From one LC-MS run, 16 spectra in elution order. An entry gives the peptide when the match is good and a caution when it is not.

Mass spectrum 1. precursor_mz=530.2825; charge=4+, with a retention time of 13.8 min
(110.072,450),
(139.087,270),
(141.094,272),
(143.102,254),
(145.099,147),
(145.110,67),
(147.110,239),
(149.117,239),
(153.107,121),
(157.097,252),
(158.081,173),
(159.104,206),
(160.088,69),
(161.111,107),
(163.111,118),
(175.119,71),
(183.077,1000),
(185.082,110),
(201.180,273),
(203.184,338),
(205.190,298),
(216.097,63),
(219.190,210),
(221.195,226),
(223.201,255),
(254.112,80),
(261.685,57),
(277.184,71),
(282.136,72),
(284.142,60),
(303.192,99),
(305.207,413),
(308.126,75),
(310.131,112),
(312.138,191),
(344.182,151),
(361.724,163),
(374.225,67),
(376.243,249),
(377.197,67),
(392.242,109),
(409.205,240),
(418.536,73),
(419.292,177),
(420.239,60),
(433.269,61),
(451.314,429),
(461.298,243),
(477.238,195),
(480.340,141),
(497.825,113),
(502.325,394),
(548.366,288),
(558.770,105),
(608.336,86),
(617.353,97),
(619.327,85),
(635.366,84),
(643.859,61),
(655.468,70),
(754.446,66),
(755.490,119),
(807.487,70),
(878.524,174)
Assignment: (+304.21)-SHGTHEYHAETIK(+304.21)
Estimated confidence: possible
Peak assignments: 110.072 imm(H) | 392.242 b1 | 418.536 b8+++ | 433.269 y5++ | 451.314 y1 | 477.238 b6++ | 558.770 b7++

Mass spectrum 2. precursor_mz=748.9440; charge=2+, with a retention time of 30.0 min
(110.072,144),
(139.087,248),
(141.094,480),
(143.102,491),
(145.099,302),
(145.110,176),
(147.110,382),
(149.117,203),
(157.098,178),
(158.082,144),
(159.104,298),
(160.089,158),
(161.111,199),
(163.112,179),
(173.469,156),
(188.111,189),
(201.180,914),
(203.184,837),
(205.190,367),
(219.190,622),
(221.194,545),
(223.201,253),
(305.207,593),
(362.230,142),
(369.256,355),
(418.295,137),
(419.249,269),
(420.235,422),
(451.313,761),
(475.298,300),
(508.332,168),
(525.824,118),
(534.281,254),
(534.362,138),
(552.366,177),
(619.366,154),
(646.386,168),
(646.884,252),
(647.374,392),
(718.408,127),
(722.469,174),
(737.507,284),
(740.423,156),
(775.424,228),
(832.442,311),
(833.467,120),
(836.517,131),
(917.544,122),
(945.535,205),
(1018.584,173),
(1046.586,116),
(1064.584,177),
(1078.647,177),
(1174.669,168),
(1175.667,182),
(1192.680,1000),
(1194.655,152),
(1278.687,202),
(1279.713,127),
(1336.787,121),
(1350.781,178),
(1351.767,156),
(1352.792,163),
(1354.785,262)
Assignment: (+304.21)-DNIQGITK(+304.21)
Estimated confidence: confident
Peak assignments: 420.235 b1 | 451.313 y1 | 534.281 b2 | 534.362 y2-H2O | 552.366 y2 | 619.366 a3 | 647.374 b3 | 722.469 y4 | 740.423 parent-NH3++ | 775.424 b4 | 832.442 b5 | 945.535 b6 | 1018.584 a7 | 1046.586 b7

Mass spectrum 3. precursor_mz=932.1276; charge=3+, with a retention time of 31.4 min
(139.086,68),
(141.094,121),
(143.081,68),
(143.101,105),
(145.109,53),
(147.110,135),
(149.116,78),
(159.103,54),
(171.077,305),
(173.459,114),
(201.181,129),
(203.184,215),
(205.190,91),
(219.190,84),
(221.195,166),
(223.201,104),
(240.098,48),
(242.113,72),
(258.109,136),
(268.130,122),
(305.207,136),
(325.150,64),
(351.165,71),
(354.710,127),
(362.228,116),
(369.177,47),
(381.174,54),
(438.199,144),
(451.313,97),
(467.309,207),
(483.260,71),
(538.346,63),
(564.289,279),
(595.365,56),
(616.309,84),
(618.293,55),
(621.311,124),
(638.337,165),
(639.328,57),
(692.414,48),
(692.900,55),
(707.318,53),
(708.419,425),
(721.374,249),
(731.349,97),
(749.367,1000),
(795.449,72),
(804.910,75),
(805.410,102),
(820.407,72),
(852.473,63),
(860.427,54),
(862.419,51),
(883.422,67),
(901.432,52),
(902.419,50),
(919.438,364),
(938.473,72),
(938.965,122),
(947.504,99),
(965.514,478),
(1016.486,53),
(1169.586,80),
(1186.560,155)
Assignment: no reliable match

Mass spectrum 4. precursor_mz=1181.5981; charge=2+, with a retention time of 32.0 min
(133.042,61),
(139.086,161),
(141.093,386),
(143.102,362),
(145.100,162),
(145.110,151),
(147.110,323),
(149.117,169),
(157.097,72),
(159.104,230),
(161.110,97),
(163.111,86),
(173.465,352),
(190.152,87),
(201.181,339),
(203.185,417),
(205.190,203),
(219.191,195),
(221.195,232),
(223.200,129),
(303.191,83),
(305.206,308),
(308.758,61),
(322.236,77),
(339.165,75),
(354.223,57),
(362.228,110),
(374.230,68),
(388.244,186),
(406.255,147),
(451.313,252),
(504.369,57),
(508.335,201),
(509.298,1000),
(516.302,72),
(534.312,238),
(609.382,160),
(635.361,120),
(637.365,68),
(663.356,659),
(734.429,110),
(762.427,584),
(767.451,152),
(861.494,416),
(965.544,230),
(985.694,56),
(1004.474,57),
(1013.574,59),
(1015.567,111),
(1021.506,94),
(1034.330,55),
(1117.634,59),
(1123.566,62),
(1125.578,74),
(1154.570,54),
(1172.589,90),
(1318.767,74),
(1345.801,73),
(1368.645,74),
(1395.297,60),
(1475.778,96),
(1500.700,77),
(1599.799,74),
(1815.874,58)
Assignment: (+304.21)-TQEVVC(+57.02)TNC(+57.02)PTGTTGK(+304.21) via the M+1 peak
Estimated confidence: confident
Peak assignments: 133.042 imm(C(cam)) | 406.255 b1 | 451.313 y1 | 508.335 y2 | 516.302 b2-H2O | 534.312 b2 | 609.382 y3 | 635.361 a3 | 663.356 b3 | 734.429 a4 | 762.427 b4 | 767.451 y5 | 861.494 b5 | 965.544 y7 | 1021.506 b6 | 1125.578 y8 | 1172.589 parent-NH3++ | 1500.700 y11

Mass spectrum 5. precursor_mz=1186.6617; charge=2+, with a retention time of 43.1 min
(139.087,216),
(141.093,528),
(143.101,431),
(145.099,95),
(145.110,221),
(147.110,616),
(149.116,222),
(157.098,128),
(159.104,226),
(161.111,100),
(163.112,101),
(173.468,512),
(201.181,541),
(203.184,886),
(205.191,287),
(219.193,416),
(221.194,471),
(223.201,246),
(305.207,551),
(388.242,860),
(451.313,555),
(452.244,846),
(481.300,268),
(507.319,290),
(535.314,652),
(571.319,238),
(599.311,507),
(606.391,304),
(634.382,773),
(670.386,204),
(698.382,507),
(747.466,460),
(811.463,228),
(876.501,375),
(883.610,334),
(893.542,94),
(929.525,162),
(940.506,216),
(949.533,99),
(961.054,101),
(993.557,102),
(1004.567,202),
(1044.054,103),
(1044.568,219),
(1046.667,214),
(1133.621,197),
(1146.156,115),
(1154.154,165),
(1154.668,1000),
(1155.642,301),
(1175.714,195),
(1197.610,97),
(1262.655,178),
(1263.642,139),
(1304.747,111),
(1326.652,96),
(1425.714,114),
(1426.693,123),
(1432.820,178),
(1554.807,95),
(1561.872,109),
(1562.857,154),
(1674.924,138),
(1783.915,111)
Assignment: (+304.21)-M(+15.99)FVLEQEEYK(+304.21)K(+304.21)
Estimated confidence: confident
Peak assignments: 305.207 whole tag | 451.313 y1 | 452.244 b1 | 535.314 b2-CH4SO | 571.319 a2 | 599.311 b2 | 634.382 b3-CH4SO | 670.386 a3 | 698.382 b3 | 747.466 b4-CH4SO | 811.463 b4 | 876.501 b5-CH4SO | 883.610 y2 | 940.506 b5 | 961.054 y10++ | 1004.567 b6-CH4SO | 1046.667 y3 | 1175.714 y4 | 1197.610 b7 | 1262.655 b8-CH4SO | 1304.747 y5 | 1326.652 b8 | 1425.714 b9-CH4SO | 1432.820 y6 | 1561.872 y7 | 1674.924 y8

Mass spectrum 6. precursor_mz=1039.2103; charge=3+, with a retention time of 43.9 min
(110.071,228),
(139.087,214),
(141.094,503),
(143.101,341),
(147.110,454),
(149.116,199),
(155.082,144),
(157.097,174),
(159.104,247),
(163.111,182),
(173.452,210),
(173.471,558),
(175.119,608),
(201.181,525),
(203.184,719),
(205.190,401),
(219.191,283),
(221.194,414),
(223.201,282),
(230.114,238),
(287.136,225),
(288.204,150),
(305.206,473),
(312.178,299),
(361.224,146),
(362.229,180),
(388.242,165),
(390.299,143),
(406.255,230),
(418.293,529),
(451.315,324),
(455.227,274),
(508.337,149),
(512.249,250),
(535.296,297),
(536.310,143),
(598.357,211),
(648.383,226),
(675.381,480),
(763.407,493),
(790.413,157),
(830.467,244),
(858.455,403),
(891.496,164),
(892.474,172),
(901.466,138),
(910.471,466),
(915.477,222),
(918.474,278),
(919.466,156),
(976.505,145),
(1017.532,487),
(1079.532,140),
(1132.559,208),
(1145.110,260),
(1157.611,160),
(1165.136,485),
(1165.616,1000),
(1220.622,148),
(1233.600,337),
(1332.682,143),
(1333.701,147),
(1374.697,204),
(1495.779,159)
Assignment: (+304.21)-TEIDK(+304.21)PSQM(+15.99)QVTDVQDNSISVR via the M+1 peak
Estimated confidence: likely
Other possibilities: (+304.21)-TEIDK(+304.21)P(+15.99)SQMQVTDVQDNSISVR via the M+1 peak - unlikely; (+304.21)-TEIDK(+304.21)PSQM(+15.99)Q(+0.98)VTDVQDNSISVR - unlikely
Peak assignments for the leading candidate: 175.119 y1 | 361.224 y3 | 406.255 b1 | 535.296 b2 | 598.357 b5++ | 648.383 b3 | 675.381 y6 | 763.407 b4 | 790.413 y7 | 918.474 y8 | 1017.532 y9 | 1132.559 y10 | 1220.622 b16++ | 1233.600 y11 | 1332.682 y12

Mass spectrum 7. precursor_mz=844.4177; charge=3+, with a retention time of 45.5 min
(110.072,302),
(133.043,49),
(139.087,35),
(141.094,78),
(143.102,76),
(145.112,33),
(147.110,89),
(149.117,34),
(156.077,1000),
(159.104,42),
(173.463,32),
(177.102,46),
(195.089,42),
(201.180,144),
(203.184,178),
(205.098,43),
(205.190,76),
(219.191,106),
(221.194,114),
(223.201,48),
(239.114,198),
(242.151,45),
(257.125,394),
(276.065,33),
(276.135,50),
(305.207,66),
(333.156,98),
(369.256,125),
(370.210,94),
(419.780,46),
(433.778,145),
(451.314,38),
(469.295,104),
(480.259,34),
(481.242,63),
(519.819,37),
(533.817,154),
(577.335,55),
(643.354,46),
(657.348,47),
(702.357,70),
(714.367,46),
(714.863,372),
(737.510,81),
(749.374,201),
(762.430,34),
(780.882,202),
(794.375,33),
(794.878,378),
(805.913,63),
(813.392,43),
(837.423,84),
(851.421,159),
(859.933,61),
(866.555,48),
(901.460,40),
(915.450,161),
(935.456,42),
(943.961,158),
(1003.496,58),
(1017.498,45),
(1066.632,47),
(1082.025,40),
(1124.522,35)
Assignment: (+304.21)-K(+304.21)EAESC(+57.02)DC(+57.02)LQGFQLTH
Estimated confidence: confident
Peak assignments: 110.072 imm(H) | 133.043 imm(C(cam)) | 156.077 y1 | 177.102 int. GF-CO | 205.098 int. GF | 239.114 y2-H2O | 242.151 int. LQ | 257.125 y2 | 276.065 int. C(+57.02)D | 276.135 int. FQ | 333.156 int. QGF | 369.256 b1++ | 370.210 y3 | 433.778 b2++ | 469.295 b3++ | 480.259 y4-H2O | 481.242 y4-NH3 | 533.817 b4++ | 577.335 b5++ | 657.348 b6++ | 702.357 y6 | 714.863 b7++ | 737.510 b1 | 794.878 b8++ | 813.392 y7-NH3 | 851.421 b9++ | 866.555 b2 | 915.450 b10++ | 935.456 b11-NH3++ | 943.961 b11++ | 1017.498 b12++ | 1066.632 b4

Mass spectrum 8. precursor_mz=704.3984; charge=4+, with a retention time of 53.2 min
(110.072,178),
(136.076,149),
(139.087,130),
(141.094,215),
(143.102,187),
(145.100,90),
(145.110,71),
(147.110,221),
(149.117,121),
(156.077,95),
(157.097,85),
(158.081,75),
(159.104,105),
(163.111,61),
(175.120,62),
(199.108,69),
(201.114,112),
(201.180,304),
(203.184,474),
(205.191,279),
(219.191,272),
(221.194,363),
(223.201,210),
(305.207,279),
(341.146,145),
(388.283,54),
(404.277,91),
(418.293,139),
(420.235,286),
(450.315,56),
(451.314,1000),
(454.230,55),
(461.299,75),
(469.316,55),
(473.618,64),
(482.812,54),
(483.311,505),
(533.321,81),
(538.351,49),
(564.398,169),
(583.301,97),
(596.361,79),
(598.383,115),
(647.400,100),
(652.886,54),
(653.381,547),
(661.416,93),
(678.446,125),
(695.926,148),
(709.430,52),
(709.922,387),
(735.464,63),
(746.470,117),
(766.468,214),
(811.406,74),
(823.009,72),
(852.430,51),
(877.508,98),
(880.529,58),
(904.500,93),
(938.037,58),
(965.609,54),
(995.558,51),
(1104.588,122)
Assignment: (+304.21)-DLK(+304.21)PENILLDDNM(+15.99)NIK(+304.21) via the M+1 peak
Estimated confidence: probable
Other possibilities: (+304.21)-DLK(+304.21)PENILLDDN(+0.98)M(+15.99)NIK(+304.21) - unlikely
Peak assignments for the leading candidate: 341.146 int. PEN | 420.235 b1 | 451.314 y1 | 454.230 int. PENI | 483.311 b3++ | 533.321 b2 | 564.398 y2 | 596.361 b5++ | 653.381 b6++ | 661.416 y3-NH3 | 678.446 y3 | 709.922 b7++ | 766.468 b8++ | 823.009 b9++ | 880.529 b10++ | 938.037 b11++ | 965.609 b3

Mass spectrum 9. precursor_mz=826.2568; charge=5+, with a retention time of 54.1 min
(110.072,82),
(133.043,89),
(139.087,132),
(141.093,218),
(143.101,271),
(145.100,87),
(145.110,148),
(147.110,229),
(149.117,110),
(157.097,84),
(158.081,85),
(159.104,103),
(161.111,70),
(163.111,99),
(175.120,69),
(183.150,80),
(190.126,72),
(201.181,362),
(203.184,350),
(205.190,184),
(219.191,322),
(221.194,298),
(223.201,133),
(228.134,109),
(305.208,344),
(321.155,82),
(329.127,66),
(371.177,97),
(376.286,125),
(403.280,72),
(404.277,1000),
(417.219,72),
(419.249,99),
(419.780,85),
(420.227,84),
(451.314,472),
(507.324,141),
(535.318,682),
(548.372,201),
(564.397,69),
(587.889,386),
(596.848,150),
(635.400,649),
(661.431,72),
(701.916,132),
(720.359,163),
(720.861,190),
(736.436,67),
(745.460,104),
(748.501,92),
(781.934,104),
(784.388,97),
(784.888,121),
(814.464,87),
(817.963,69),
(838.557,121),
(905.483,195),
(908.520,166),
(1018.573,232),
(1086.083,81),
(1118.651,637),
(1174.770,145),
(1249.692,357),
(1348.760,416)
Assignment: (+304.21)-TK(+304.21)PPC(+57.02)PIC(+57.02)PAC(+57.02)ESPGPSVFIFPPK(+304.21)PK(+304.21) via the M+2 peak
Estimated confidence: probable
Peak assignments: 133.043 imm(C(cam)) | 305.208 whole tag | 419.780 b2++ | 451.314 y1 | 548.372 y2 | 587.889 y5++ | 596.848 b5++ | 661.431 y6++ | 701.916 b7++ | 781.934 b8++ | 838.557 b2 | 1174.770 y5

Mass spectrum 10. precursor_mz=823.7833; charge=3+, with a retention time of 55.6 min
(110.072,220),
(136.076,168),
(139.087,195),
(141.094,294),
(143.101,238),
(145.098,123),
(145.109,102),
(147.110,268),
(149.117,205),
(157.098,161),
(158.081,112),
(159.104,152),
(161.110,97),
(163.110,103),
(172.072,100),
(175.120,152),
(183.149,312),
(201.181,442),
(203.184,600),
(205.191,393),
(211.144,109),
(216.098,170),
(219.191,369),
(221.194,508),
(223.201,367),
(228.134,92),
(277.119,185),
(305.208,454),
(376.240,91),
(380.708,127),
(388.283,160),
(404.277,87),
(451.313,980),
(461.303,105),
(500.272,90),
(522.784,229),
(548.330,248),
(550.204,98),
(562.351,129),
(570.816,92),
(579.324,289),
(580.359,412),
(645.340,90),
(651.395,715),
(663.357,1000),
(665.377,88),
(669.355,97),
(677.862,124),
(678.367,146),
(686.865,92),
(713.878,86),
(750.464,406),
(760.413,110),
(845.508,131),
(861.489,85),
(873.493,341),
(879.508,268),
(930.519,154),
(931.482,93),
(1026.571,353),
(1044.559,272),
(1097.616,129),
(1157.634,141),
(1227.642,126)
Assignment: K(+304.21)DDPIGNLNTAFEVAEK(+304.21)
Estimated confidence: confident
Peak assignments: 172.072 int. GN | 183.149 int. PI-CO | 211.144 int. PI | 216.098 int. NT | 228.134 int. NL | 277.119 int. FE | 380.708 b4++ | 451.313 y1 | 522.784 b7++ | 548.330 b2 | 562.351 y2-H2O | 570.816 b8-NH3++ | 579.324 b8++ | 580.359 y2 | 645.340 b3-H2O | 651.395 y3 | 663.357 b3 | 677.862 b10-H2O++ | 678.367 b10-NH3++ | 686.865 b10++ | 713.878 b11-NH3++ | 750.464 y4 | 760.413 b4 | 861.489 y5-H2O | 873.493 b5 | 879.508 y5 | 930.519 b6 | 1026.571 y6 | 1044.559 b7 | 1097.616 y7 | 1157.634 b8

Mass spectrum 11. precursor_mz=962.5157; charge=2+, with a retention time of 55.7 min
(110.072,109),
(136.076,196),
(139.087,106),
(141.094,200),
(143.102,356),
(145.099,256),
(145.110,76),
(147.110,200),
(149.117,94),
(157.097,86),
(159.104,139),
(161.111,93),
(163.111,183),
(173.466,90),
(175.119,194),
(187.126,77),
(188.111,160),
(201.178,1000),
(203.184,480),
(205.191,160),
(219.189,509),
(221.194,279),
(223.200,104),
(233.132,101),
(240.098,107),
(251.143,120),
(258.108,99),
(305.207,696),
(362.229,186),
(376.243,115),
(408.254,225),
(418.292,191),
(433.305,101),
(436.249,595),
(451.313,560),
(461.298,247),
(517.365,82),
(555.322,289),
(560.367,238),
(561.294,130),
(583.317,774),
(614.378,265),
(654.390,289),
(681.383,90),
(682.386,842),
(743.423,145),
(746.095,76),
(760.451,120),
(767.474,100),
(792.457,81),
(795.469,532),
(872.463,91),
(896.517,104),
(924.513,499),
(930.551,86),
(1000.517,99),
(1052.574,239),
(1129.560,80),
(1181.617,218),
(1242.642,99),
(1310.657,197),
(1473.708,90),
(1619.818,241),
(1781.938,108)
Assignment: (+304.21)-MFVLEQEEYK(+304.21)
Estimated confidence: confident
Peak assignments: 136.076 imm(Y) | 240.098 int. EQ-H2O | 258.108 int. EQ | 408.254 a1 | 433.305 y1-H2O | 436.249 b1 | 451.313 y1 | 555.322 a2 | 583.317 b2 | 614.378 y2 | 654.390 a3 | 682.386 b3 | 743.423 y3 | 767.474 a4 | 795.469 b4 | 872.463 y4 | 896.517 a5 | 924.513 b5 | 1000.517 y5 | 1052.574 b6 | 1129.560 y6 | 1181.617 b7 | 1242.642 y7 | 1310.657 b8 | 1473.708 b9

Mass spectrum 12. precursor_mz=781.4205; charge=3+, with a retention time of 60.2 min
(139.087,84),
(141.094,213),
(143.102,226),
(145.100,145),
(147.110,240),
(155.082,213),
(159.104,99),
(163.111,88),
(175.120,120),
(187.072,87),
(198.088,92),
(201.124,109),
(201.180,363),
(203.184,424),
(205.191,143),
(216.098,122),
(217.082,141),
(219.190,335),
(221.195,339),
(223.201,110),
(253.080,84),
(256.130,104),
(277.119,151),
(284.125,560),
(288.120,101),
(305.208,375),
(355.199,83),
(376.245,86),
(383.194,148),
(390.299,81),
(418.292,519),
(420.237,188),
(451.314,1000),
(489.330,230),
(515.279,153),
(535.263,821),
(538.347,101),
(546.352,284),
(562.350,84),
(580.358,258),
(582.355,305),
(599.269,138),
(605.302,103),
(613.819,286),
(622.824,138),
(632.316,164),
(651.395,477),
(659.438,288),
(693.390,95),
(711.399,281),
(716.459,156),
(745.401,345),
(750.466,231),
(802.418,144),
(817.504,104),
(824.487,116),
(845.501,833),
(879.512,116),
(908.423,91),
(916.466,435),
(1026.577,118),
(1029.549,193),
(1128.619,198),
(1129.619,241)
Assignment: (+304.21)-DDPIGNLNTAFEVAEK(+304.21) via the M+1 peak
Estimated confidence: confident
Peak assignments: 383.194 int. DPIG | 420.237 b1 | 451.314 y1 | 535.263 b2 | 562.350 y2-H2O | 580.358 y2 | 632.316 b3 | 651.395 y3 | 745.401 b4 | 750.466 y4 | 802.418 b5 | 879.512 y5 | 916.466 b6 | 1026.577 y6 | 1029.549 b7

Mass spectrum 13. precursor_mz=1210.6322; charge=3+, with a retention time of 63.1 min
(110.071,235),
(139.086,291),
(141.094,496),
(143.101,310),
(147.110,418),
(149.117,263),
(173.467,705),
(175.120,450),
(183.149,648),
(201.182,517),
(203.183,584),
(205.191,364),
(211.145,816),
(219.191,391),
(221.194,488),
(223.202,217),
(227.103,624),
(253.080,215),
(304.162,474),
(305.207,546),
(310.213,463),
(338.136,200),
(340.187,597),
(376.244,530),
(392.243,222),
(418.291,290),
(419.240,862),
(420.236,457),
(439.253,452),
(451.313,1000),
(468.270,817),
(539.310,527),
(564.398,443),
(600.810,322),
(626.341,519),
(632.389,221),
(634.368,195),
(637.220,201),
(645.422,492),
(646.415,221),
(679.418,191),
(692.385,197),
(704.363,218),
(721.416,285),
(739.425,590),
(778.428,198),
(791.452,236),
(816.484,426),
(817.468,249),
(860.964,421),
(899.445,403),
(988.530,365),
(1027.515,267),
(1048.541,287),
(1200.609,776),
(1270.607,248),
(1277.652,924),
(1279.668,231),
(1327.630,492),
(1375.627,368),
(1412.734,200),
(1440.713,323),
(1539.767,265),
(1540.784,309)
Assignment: (+304.21)-YASIC(+57.02)QQN(+0.98)GIVPIVEPEILPDGDHDLK(+304.21)
Estimated confidence: confident
Peak assignments: 110.071 imm(H) | 310.213 int. IVP | 340.187 int. PEI | 439.253 int. PIVE | 451.313 y1 | 468.270 b1 | 539.310 b2 | 564.398 y2 | 600.810 y8++ | 626.341 b3 | 637.220 int. PDGDHD | 679.418 y3 | 721.416 b4-H2O | 739.425 b4 | 816.484 y4 | 899.445 b5 | 988.530 y6 | 1027.515 b6 | 1200.609 y8 | 1270.607 b8 | 1327.630 b9 | 1440.713 b10 | 1539.767 b11

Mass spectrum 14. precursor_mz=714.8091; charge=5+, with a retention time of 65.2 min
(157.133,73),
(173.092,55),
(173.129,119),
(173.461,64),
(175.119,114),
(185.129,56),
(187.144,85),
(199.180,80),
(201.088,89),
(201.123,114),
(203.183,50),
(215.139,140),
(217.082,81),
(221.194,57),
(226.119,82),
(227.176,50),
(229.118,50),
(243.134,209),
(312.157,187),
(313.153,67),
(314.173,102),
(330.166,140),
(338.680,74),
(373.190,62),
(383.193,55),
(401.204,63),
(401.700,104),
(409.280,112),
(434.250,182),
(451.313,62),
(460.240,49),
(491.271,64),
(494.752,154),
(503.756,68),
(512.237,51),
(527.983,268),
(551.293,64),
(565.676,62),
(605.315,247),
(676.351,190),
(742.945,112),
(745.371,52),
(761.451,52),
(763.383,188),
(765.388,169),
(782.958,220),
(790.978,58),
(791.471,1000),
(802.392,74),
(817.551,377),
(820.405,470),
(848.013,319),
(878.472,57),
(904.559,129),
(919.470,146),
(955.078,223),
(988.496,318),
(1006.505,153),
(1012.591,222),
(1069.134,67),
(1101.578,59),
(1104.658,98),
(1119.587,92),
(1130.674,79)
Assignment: (+304.21)-EGNASGVSLLEALDTILPPTRPTDK(+304.21)PLR via the M+1 peak
Estimated confidence: confident
Peak assignments: 157.133 int. AL-CO | 173.092 int. EA-CO | 173.129 int. SL-CO | 175.119 y1 | 185.129 int. AL | 187.144 int. TI-CO | 199.180 int. LL-CO | 201.088 int. EA | 201.123 int. SL | 215.139 int. TI | 217.082 int. DT | 227.176 int. LL | 229.118 int. LD | 243.134 int. LE | 312.157 int. LDT-H2O | 330.166 int. LDT | 401.204 int. ALDT | 409.280 y4++ | 434.250 b1 | 491.271 b2 | 527.983 y11+++ | 565.676 y12+++ | 605.315 b3 | 676.351 b4 | 742.945 y10++ | 745.371 b5-H2O | 763.383 b5 | 782.958 y11-NH3++ | 791.471 y11++ | 802.392 b6-H2O | 817.551 y4 | 820.405 b6 | 848.013 y12++ | 904.559 y13++ | 919.470 b7 | 955.078 y14++ | 988.496 b8-H2O | 1006.505 b8 | 1012.591 y15++ | 1069.134 y16++ | 1101.578 b9-H2O | 1104.658 y17++ | 1119.587 b9 | 1130.674 y7

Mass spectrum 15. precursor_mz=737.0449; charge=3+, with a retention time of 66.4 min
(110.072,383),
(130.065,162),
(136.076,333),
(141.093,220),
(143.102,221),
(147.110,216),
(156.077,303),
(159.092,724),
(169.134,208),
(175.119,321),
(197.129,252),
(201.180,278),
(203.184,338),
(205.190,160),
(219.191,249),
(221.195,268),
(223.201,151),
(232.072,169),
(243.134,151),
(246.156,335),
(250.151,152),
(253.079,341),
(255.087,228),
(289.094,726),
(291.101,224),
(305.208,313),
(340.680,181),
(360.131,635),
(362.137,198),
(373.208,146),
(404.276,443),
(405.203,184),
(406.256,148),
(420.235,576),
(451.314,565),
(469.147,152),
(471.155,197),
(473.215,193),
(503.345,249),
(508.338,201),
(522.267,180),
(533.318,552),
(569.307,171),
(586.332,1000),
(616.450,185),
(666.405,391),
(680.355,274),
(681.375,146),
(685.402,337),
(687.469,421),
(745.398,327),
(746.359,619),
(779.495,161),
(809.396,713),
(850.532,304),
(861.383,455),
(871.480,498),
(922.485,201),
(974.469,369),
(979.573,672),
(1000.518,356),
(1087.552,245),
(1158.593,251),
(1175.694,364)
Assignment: (+304.21)-DLM(+15.99)ELQALIDSHFEAR via the M+1 peak
Estimated confidence: confident
Peak assignments: 110.072 imm(H) | 175.119 y1 | 246.156 y2 | 420.235 b1 | 522.267 y4 | 533.318 b2 | 680.355 b3 | 745.398 b4-CH4SO | 746.359 y6 | 809.396 b4 | 861.383 y7 | 922.485 b5 | 974.469 y8 | 1087.552 y9 | 1158.593 y10

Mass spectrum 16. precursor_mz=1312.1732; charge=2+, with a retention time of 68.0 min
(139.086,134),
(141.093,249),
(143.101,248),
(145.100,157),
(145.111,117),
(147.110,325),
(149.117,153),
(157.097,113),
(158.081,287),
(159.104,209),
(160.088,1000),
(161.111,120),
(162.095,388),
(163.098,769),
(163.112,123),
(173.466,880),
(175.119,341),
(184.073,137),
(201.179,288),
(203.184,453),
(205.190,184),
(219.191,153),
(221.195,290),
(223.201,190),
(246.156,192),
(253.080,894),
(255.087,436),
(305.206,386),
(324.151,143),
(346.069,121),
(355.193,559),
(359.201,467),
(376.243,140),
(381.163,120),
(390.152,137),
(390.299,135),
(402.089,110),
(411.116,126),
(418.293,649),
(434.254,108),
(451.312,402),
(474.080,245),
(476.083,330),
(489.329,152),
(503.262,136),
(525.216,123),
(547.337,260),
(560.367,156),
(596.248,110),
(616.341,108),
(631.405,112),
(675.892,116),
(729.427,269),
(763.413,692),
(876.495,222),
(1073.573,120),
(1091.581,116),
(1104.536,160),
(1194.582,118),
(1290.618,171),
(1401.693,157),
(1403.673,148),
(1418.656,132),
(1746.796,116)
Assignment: (+304.21)-LETDISQIQGEMEDIIQEAR via the M+1 peak
Estimated confidence: probable
Peak assignments: 175.119 y1 | 246.156 y2 | 390.299 a1 | 418.293 b1 | 503.262 y4 | 547.337 b2 | 616.341 y5 | 729.427 y6 | 763.413 b4 | 876.495 b5 | 1073.573 b7-H2O | 1091.581 b7 | 1104.536 y9 | 1418.656 y12

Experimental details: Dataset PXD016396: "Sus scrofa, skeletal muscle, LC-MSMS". The sample material stems from Sus scrofa domesticus. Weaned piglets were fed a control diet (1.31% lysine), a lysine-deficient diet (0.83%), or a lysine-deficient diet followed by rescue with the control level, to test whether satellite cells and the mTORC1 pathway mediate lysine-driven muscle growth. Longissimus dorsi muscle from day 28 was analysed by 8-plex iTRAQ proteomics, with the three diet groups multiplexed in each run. Experimental condition: run type: fraction series; strain: Duroc x Landrace x Large White crossbred; material: longissimus dorsi skeletal muscle; multiplexed diets: control (1.31% lysine), lysine deficiency (0.83% lysine), lysine rescue, pooled reference; fraction: 10. Proteins were subjected to digestion with trypsin. Spectra were recorded on Orbitrap Fusion using HCD fragmentation.